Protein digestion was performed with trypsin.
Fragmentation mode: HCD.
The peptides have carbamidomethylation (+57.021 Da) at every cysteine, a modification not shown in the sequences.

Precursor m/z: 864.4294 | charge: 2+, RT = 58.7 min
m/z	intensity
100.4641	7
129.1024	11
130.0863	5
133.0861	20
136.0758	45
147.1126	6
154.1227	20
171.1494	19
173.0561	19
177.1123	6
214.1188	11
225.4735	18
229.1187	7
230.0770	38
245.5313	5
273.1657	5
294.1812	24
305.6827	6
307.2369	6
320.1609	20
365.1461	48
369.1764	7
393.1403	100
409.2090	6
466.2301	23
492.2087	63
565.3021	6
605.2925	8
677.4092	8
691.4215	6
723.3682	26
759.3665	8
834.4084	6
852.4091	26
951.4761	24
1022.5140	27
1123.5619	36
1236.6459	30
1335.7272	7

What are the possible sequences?
[Carbamyl]-EGYVLTAVEGTVGDFK (90%)

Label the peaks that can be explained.
147.1126 is y1, 294.1812 is y2, 409.2090 is y3, 466.2301 is y4, 565.3021 is y5, 723.3682 is y7, 852.4091 is y8, 951.4761 is y9, 1022.5140 is y10, 1123.5619 is y11, 1236.6459 is y12, 173.0561 is b1, 230.0770 is b2, 393.1403 is b3, 492.2087 is b4, 605.2925 is b5, 129.1024 is y1-H2O, 130.0863 is y1-NH3, 759.3665 is b7-H2O, 365.1461 is a3, 229.1187 is VE internal, 320.1609 is GYV internal, 136.0758 is immonium Y

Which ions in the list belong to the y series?
y1, y2, y3, y4, y5, y7, y8, y9, y10, y11 and y12.

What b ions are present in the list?
b1, b2, b3, b4 and b5.

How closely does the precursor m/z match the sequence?
Calc. m/z 864.4280, error +1.7 ppm.